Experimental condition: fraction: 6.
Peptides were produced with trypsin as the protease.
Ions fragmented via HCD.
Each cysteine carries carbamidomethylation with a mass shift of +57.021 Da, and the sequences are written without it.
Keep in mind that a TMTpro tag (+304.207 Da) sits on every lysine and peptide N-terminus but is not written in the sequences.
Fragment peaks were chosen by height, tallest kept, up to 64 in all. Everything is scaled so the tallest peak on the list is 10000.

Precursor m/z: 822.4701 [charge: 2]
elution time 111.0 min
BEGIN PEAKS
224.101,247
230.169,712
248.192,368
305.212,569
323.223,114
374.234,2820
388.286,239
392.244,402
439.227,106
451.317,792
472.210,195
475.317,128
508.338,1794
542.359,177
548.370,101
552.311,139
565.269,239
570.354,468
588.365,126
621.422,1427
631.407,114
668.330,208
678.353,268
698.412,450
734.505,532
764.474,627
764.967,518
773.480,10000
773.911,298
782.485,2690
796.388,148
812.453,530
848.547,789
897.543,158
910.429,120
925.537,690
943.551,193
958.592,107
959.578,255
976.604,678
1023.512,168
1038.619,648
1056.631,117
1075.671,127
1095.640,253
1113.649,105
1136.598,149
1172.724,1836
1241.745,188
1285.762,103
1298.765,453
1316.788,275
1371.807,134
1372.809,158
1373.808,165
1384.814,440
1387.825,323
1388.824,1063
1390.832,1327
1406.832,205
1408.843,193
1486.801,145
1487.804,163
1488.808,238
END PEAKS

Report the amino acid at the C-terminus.
Residue: lysine (K).

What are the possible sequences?
S[+79.9663]PVQNILGK 99%

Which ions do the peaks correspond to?
451.317 [y1], 508.338 [y2], 621.422 [y3], 734.505 [y4], 848.547 [y5], 976.604 [y6], 1075.671 [y7], 1172.724 [y8], 472.210 [b1], 668.330 [b3], 796.388 [b4], 910.429 [b5], 1023.512 [b6], 1136.598 [b7], 959.578 [y6-NH3], 570.354 [b3-H3PO4], 698.412 [b4-H3PO4], 812.453 [b5-H3PO4], 925.537 [b6-H3PO4], 1038.619 [b7-H3PO4], 1095.640 [b8-H3PO4], 773.480 [precursor-H3PO4^2+], 439.227 [internal-PVQN], 552.311 [internal-PVQNI], 305.212 [tag ion]

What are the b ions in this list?
b1, b3, b4, b5, b6 and b7.